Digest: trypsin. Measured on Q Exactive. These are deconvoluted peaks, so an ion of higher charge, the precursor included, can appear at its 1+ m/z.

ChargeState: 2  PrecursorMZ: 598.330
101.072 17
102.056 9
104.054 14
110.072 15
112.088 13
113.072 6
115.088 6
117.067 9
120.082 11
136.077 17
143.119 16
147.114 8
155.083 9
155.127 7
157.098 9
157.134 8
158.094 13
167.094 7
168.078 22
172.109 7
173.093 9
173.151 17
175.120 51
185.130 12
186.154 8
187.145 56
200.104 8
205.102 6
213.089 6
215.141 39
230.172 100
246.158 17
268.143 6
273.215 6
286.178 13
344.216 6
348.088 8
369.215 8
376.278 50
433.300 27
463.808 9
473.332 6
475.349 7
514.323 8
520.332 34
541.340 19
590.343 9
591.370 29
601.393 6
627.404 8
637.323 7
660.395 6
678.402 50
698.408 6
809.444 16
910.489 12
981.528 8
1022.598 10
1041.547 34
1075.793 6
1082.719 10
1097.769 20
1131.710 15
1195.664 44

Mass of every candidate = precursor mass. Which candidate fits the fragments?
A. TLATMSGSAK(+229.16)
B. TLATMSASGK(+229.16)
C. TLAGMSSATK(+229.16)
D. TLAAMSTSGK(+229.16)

It's B: TLATMSASGK(+229.16).

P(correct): 99%
Assigned peaks: 376.28 y(1); 433.30 y(2); 520.33 y(3); 591.37 y(4); 678.40 y(5); 809.44 y(6); 910.49 y(7); 981.53 y(8); 215.14 b(2); 286.18 b(3); 660.40 y(5)-18; 369.22 b(4)-18; 187.15 a(2); 1195.66 p; 104.05 M immonium; 230.17 whole tag